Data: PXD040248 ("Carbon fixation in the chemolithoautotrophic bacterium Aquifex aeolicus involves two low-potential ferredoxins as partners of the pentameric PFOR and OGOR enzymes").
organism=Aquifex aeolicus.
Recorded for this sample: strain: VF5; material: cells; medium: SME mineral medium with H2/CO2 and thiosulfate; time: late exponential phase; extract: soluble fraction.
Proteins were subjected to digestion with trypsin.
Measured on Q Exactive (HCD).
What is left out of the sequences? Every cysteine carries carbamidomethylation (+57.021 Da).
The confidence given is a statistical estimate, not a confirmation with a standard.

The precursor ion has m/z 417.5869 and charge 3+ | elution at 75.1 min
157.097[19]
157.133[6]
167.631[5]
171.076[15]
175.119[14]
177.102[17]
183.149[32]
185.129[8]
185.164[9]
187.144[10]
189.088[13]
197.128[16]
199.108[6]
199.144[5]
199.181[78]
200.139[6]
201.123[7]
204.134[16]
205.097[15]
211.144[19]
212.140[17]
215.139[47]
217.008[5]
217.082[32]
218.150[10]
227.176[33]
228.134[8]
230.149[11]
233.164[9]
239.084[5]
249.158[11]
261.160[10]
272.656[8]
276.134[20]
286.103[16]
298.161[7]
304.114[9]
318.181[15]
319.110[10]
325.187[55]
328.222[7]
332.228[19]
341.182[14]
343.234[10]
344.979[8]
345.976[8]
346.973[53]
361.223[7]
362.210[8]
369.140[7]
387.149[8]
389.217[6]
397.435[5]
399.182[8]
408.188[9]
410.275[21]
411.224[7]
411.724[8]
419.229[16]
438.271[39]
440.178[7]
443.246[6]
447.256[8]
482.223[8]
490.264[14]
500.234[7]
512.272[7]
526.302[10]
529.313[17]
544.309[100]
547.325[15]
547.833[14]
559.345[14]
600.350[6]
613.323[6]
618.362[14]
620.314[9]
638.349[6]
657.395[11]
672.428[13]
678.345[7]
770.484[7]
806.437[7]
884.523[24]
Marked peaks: y2 +GK = 204.134 | y3 +K = 332.228 | y4 +D = 447.256 | y5 +P = 544.309 | y5²⁺ = 272.656 | y6 +I = 657.395 | y7 +I = 770.484 | y8 +N = 884.523 | y10²⁺ +PL = 547.833 | b2 +GV = 157.097 | y5-H2O = 526.302
Proposed sequence: GVPLNIIPDKGK
Confidence: 99%
Modified residues: none | Chemical formula: C57H99N15O16 | Monoisotopic mass: 1249.7394 Da | Intensity explained: 19% | Bond coverage: 8 of 11 | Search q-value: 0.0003 | Organism: Aquifex aeolicus | Neutral mass: 1249.739 Da | Order not shown by the fragments: G1-V2, P3-L4, G11-K12